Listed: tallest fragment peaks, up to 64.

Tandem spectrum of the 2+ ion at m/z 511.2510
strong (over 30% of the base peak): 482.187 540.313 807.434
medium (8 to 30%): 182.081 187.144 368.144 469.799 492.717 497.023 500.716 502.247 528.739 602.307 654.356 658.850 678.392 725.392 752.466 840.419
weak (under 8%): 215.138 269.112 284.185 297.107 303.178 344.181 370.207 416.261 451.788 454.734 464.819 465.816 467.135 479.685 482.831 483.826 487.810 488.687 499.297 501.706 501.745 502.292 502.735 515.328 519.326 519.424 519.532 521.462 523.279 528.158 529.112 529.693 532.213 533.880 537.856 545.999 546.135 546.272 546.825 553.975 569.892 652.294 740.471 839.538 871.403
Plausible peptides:
* IQQGLNADY - very high
Calculated mass: 1020.4876 Da | Mass error: -0.2 ppm | Backbone bonds with an ion: 5 of 8 | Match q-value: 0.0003 | Protein's organism: Homo sapiens | Observed mass: 1020.487 Da | Order not fixed by the main ion series: I1-Q3, G4-L5
Interpreted peaks:
- y1, 182.081
- y2, 297.107
- y3, 368.144
- b3, 370.207
- y4, 482.187
- precursor-18(2+), 502.247
- precursor-17(2+), 502.735
- b5, 540.313
- y6, 652.294
- b6, 654.356
- b7, 725.392
- b8, 840.419

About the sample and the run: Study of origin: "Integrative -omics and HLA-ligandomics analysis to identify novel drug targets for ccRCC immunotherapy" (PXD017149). Derived from Homo sapiens. Digestion enzyme: none used. The fragmentation method was CID, and the measurements were made on LTQ Orbitrap.